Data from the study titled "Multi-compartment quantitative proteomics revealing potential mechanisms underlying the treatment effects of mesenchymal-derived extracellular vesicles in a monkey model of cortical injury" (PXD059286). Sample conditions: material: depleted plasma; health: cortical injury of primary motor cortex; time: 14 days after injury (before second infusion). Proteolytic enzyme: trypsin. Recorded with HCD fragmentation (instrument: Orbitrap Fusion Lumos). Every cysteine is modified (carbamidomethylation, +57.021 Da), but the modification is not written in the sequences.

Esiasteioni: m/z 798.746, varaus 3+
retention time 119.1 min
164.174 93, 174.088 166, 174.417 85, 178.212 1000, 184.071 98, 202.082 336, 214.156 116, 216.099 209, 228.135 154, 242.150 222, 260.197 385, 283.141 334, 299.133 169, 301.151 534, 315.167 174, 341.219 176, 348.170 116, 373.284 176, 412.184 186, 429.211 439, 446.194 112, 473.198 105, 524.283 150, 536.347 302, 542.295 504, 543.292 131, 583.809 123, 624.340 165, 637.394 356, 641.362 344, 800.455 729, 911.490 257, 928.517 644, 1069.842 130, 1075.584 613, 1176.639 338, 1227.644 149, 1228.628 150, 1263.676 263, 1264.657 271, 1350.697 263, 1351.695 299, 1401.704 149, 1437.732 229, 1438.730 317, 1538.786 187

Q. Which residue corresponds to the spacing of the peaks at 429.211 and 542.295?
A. The residue mass of leucine or isoleucine (L/I) is 113.084, which matches the gap of 113.084.

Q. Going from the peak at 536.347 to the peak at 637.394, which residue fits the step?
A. The peaks are 101.047 apart, matching threonine (T) with residue mass 101.048.

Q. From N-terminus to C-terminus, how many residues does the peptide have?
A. Peptide length = 21 residues.

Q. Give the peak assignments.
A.
ion	m/z
y6	800.455
y7	928.517
y8	1075.584
b3	301.151
b5	542.295
b4	429.211
y2	260.197
y5	637.394
b6	641.362
y9	1176.639
b2	202.082
b3-H2O	283.141
y12 13C	1438.730
y4	536.347
y11 13C	1351.695
y10	1263.676
y11	1350.697
y7-NH3	911.490
y12	1437.732
internal QI	242.150
internal SQ	216.099
y13	1538.786
b4-NH3	412.184
internal VQI	341.219
y3	373.284
internal SVQ	315.167
a2	174.088
b6-NH3	624.340
internal VQ	228.135
b5-H2O	524.283
internal QI-CO	214.156
b2-H2O	184.071

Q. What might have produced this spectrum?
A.
* NSVQIVSQTSSSTFQYTYLLK (0.99)

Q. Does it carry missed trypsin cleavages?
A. Count: 0.

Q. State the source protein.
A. Fibrinogen beta chain (FGB, F6UZ87), residues 132 to 152; it is shared, with other genes numbering 1.